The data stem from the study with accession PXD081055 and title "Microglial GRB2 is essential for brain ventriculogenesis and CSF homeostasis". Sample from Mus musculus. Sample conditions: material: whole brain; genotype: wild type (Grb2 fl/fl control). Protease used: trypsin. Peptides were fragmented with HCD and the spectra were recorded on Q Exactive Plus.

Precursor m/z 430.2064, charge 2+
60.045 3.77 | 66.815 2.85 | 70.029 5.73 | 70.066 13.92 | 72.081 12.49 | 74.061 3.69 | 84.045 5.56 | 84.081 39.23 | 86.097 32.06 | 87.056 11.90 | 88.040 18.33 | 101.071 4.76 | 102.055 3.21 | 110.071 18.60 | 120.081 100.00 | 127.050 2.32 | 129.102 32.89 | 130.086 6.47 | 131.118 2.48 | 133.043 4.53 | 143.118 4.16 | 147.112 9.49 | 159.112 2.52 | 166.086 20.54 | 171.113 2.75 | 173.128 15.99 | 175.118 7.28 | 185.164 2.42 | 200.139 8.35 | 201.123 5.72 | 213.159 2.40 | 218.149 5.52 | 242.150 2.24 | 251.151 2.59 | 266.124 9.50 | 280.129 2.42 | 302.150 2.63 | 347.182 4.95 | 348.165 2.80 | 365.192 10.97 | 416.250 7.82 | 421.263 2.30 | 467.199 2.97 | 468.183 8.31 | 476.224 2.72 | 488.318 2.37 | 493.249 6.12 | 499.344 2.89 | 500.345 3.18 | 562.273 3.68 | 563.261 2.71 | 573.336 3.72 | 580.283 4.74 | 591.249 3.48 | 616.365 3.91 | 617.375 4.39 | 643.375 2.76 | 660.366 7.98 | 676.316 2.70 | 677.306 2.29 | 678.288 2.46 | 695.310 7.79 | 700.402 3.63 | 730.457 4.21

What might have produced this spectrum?
NLHQSNF, probability 0.90

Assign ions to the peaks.
166.09 [y1] | 280.13 [y2] | 365.19 [b3] | 493.25 [b4] | 580.28 [b5] | 347.18 [b3-H2O] | 348.17 [b3-NH3] | 476.22 [b4-NH3] | 562.27 [b5-H2O] | 563.26 [b5-NH3] | 676.32 [b6-H2O] | 677.31 [b6-NH3] | 87.06 [a1] | 200.14 [a2] | 251.15 [int. LH] | 266.12 [int. HQ] | 467.20 [int. HQSN] | 60.05 [immonium S] | 84.05 [immonium Q-NH3] | 86.10 [immonium L/I] | 101.07 [immonium Q] | 110.07 [immonium H] | 120.08 [immonium F]

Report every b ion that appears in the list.
b3, b4 and b5.

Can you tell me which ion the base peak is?
At m/z 120.081 the ion is immonium F, which denotes the immonium ion of phenylalanine.

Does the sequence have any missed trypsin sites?
Zero.